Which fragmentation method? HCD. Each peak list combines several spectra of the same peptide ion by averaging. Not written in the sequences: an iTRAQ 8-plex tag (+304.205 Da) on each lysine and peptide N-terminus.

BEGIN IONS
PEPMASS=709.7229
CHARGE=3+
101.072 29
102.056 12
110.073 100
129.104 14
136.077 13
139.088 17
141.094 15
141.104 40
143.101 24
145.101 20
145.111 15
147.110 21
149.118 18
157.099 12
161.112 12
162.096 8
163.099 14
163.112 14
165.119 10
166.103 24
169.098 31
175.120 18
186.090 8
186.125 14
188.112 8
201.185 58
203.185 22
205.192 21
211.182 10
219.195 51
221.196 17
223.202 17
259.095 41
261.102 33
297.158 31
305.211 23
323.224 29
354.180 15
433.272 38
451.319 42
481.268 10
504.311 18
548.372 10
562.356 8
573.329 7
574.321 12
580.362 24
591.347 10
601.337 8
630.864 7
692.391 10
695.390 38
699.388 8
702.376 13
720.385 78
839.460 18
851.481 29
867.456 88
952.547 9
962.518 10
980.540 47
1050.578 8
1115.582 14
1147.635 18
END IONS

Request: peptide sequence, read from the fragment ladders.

Neutral precursor mass: 2126.147 Da, from m/z 709.7229 at charge 3+.

Beginning at water plus a proton (19.018), read the y ions from the C-terminus:
y1 451.319: +432.301 = K(+304.21)
y2 580.362: +129.043 = E
y3 695.390: +115.028 = D
y? 851.481: +156.091 = a mass that would fit R, or G + V
y? 1050.578: +199.097 = a mass that would fit A + Q
y? 1147.635: +97.057 = P
Step from the last y ion to MH+: 979.52 = a gap (residues unknown)

b series, N-terminal residue first, counted from a proton (1.007):
b1 433.272: +432.265 = Q with the terminal +304.21
b2 504.311: +71.039 = A
b3 591.347: +87.036 = S
b4 720.385: +129.038 = E
b5 867.456: +147.071 = F
b6 980.540: +113.084 = L/I

From these steps alone: QASEFLP<199.097><156.091>DEK. Leu and Ile weigh the same, so both are written L.

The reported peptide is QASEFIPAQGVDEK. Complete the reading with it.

AQ accounts for the 199.097 gap (calc. 199.096).
GV accounts for the 156.091 gap (calc. 156.090).
Peptide mass: 2126.147 Da (calculated).

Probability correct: 99%
Peak annotations:
mz,ion
101.072,imm. Q
102.056,imm. E
297.158,internal-PAQ
305.211,tag ion
354.180,internal-PAQG
433.272,b1
451.319,y1
481.268,y6-H2O²⁺
504.311,b2
562.356,y2-H2O
573.329,b3-H2O
574.321,y8²⁺
580.362,y2
591.347,b3
630.864,y9²⁺
692.391,a4
695.390,y3
702.376,b4-H2O
720.385,b4
839.460,a5
851.481,y5
867.456,b5
952.547,a6
980.540,b6
1050.578,y7
1147.635,y8